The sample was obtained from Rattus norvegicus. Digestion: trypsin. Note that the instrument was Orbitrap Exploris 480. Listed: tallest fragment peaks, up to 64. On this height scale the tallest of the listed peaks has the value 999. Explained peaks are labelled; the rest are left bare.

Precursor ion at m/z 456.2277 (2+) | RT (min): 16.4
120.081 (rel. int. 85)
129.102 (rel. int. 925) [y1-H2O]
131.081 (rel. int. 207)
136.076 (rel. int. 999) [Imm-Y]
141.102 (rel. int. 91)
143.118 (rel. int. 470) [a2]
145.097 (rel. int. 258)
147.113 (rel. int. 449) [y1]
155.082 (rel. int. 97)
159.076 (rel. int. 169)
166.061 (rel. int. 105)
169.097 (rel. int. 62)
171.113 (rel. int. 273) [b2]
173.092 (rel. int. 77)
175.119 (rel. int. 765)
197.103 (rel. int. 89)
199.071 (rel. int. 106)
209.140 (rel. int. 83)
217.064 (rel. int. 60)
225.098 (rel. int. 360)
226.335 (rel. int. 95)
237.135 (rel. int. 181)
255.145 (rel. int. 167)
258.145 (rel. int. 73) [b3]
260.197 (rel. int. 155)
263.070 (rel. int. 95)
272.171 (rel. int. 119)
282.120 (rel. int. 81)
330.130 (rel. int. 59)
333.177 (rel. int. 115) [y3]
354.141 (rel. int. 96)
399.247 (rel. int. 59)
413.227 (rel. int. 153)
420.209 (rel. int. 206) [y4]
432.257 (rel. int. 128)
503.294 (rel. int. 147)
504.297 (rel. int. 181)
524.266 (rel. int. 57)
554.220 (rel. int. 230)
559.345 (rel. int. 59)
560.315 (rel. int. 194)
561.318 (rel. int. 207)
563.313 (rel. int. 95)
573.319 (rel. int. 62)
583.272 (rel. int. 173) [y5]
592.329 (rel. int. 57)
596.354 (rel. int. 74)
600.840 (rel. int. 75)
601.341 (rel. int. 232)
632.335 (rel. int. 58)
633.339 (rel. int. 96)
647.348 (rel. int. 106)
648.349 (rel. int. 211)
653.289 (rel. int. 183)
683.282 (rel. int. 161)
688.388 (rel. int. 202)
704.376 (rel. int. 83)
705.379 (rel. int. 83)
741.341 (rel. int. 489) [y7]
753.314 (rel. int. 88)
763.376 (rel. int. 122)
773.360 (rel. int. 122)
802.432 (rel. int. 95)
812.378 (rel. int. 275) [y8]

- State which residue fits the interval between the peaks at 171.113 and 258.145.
  The separation is 87.032, consistent with serine (S) at residue mass 87.032.

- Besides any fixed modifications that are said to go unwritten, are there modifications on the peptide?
  Negative.

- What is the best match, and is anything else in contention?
  VASAYSGEK (near certain, 99%)
Likely also present: SHEAEVLK, charge 2, m/z 456.74; its peaks: b2 225.098, y2 260.197, b3 354.141, b5 554.220, y5 559.345, b6 653.289, y6 688.388